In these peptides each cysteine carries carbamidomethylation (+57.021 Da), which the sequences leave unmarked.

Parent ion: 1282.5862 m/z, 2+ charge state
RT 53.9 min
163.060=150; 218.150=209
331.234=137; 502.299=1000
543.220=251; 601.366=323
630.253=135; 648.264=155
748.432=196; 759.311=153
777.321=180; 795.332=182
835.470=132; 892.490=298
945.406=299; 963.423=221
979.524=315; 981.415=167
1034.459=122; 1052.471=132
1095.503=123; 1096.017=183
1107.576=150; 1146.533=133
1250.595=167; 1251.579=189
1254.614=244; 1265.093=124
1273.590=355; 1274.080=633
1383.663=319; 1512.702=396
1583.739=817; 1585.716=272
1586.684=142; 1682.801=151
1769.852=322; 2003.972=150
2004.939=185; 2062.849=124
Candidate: GSETWSFSVAEEM(ox)QSGSFVGNLAK (99%)
Mods: oxidation on M13 | Elemental formula: C111H166N28O40S | Monoisotopic mass: 2563.1537 Da | Precursor mass error: +1.6 ppm | Cleavages seen: 17 of 23 | Organism: Homo sapiens
Annotation: y_2 +AK (218.150), y_3 +L (331.234), y_5 +GN (502.299), y_6 +V (601.366), y_7 +F (748.432), y_8 +S (835.470), y_9 +G (892.490), y_10 +S (979.524), y_11 +Q (1107.576), y_12 +M(ox) (1254.614), y_13 +E (1383.663), y_14 +E (1512.702), y_15 +A (1583.739), y_16 +V (1682.801), y_17 +S (1769.852), y_20(2+) +WSF (1095.503), b_6 (648.264), b_7 +F (795.332), b_10 +SVA (1052.471), b_19 (2062.849), b_5-H2O (543.220), b_6-H2O (630.253), b_7-H2O (777.321), b_9-H2O (963.423), b_10-H2O (1034.459), precursor-H2O(2+) (1273.590), precursor-NH3(2+) (1274.080)

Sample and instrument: The sample was prepared from Homo sapiens. How were the ions fragmented? By HCD.